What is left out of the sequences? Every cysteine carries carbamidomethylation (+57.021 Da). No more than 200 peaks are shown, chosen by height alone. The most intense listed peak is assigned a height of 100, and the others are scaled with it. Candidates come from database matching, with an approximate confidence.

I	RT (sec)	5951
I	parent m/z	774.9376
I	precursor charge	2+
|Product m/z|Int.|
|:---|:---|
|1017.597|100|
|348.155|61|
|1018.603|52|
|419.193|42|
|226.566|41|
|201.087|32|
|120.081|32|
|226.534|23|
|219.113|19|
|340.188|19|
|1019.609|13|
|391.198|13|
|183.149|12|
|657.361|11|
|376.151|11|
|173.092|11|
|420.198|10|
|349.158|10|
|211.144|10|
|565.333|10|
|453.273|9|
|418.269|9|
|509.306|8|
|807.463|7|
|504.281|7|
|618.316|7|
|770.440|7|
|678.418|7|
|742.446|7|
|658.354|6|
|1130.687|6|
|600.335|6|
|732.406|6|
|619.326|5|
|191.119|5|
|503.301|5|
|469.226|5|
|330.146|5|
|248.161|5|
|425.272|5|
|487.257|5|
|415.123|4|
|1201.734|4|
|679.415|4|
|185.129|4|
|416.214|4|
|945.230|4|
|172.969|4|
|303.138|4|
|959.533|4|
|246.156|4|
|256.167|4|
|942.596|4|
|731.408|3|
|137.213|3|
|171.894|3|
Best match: AEFAIPLEIFGITK (prob. 99%)
Mods: none
Cleavages seen: 9 of 13
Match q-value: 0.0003
Source protein: Carbohydrate-binding domain-containing protein (Ferpe_1456, H9UDD2)
Location: 162-175
Peak assignments: 248.161 (y(2)), 418.269 (y(4)), 565.333 (y(5)), 678.418 (y(6)), 807.463 (y(7)), 1017.597 (y(9)), 509.306 (y(9)^2+), 1130.687 (y(10)), 1201.734 (y(11)), 201.087 (b(2)), 348.155 (b(3)), 419.193 (b(4)), 330.146 (b(3)-18), 173.092 (a(2)), 391.198 (a(4)), 183.149 (internal IP-28), 185.129 (internal AI), 191.119 (internal FA-28), 211.144 (internal IP), 219.113 (internal FA), 340.188 (internal PLE), 453.273 (internal IPLE), 657.361 (internal PLEIFG), 120.081 (immonium F), 349.158 (b(3) 13C), 420.198 (b(4) 13C), 679.415 (y(6) 13C), 1018.603 (y(9) 13C), 1019.609 (y(9) 13C2)

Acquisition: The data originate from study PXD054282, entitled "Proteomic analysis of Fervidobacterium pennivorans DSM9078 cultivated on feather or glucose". The sample was taken from Fervidobacterium pennivorans DSM 9078. The sample: strain: DSM 9078; genome: CP003260. Protein cleavage by trypsin. For these measurements the instrument was Orbitrap Exploris 480.